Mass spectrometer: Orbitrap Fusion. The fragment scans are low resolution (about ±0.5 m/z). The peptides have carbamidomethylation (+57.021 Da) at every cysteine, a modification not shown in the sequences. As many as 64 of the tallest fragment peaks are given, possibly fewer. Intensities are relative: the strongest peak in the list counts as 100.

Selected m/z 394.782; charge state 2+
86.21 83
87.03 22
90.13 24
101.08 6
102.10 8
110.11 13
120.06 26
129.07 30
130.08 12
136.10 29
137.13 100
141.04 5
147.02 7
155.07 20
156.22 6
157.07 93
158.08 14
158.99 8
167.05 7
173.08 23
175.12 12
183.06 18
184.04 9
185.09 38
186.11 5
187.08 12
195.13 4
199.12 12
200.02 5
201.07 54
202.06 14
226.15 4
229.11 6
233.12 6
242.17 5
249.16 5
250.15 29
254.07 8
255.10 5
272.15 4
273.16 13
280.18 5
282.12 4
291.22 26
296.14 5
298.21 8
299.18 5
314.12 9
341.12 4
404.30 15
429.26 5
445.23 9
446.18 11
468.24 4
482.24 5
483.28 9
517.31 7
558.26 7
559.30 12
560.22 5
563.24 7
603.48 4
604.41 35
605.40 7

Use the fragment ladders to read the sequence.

The precursor is at m/z 394.782, its charge is 2+, and its neutral mass is 787.549 Da.

y ladder, read from the C-terminal end, beginning with water plus a proton (19.018):
y? 155.07: +136.05 = a stretch that the mass alone does not identify
y? 291.22: +136.15 = a stretch that the mass alone does not identify
y? 404.30: +113.08 = L/I
y? 517.31: +113.01 = L/I
y? 604.41: +87.10 = S
Interval from the last y ion to the full peptide (MH+): 184.15 = a gap, perhaps A + L/I, or P + S

Starting from a proton (1.007), the b series reads from the N-terminus:
b2 185.09: +184.08 = a gap, perhaps A + L/I, or P + S
b3 272.15: +87.06 = S

Partial sequence: <184.08>SLL<136.15><136.05>. L is written for L/I.

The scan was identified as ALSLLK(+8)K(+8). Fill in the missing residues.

184.08 Da is AL, whose residues add up to 184.121.
136.15 Da is K(+8), whose residues add up to 136.109.
136.05 Da is K(+8), whose residues add up to 136.109.
Total: 787.550 Da calculated, 787.549 Da from the precursor.

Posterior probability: 0.99
Marked peaks: 155.07 (y1) | 291.22 (y2) | 404.30 (y3) | 517.31 (y4) | 604.41 (y5) | 185.09 (b2) | 272.15 (b3) | 137.13 (y1-H2O) | 273.16 (y2-H2O) | 167.05 (b2-H2O) | 254.07 (b3-H2O) | 157.07 (a2) | 86.21 (immonium L/I) | 605.40 (y5 M+1)